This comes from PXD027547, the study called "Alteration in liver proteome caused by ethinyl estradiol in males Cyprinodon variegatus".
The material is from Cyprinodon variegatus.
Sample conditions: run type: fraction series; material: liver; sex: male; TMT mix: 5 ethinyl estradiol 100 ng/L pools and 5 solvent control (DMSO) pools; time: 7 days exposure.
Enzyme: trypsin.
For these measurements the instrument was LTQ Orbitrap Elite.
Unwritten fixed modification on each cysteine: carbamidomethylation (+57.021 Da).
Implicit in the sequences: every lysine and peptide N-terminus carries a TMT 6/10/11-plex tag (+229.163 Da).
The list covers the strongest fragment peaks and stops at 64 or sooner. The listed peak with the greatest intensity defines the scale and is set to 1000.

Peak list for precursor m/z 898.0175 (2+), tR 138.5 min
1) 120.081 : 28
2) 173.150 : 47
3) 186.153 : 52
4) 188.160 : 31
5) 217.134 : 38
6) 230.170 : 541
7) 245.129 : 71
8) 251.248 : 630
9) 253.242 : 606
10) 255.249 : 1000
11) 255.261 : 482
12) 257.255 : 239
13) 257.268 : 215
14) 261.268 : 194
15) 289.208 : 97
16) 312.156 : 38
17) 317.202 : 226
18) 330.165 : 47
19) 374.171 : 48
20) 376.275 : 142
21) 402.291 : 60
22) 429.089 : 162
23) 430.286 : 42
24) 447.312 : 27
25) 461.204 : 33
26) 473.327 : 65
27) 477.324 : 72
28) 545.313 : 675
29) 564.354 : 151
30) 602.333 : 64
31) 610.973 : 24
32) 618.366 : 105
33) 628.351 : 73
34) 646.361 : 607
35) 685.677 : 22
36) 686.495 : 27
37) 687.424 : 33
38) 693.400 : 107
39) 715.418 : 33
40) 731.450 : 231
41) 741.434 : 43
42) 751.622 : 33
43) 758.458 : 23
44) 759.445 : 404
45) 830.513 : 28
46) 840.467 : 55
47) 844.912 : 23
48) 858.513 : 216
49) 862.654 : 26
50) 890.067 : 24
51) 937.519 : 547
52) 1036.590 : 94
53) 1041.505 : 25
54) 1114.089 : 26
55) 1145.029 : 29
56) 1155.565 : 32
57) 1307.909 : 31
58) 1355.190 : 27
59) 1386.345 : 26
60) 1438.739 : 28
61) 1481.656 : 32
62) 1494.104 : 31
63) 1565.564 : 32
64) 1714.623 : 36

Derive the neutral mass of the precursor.
The m/z less the proton mass (1.00728), all multiplied by 2, is 1794.020 Da.

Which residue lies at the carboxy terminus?
K, lysine.

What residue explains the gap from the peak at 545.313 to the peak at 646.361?
Difference 101.048, in line with threonine (T) (residue mass 101.048).

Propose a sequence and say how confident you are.
SLDTIVPFESTK
Confidence in the match: very high

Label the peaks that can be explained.
120.081 (Imm-F) | 230.170 (intact tag) | 289.208 (a_1) | 312.156 (int LDT-H2O) | 317.202 (b_1) | 330.165 (int LDT) | 374.171 (int PFE) | 376.275 (y_1) | 402.291 (a_2) | 430.286 (b_2) | 461.204 (int PFES) | 477.324 (y_2) | 545.313 (b_3) | 564.354 (y_3) | 618.366 (a_4) | 628.351 (b_4-H2O) | 646.361 (b_4) | 693.400 (y_4) | 731.450 (a_5) | 741.434 (b_5-H2O) | 759.445 (b_5) | 830.513 (a_6) | 840.467 (y_5) | 858.513 (b_6) | 937.519 (y_6) | 1036.590 (y_7)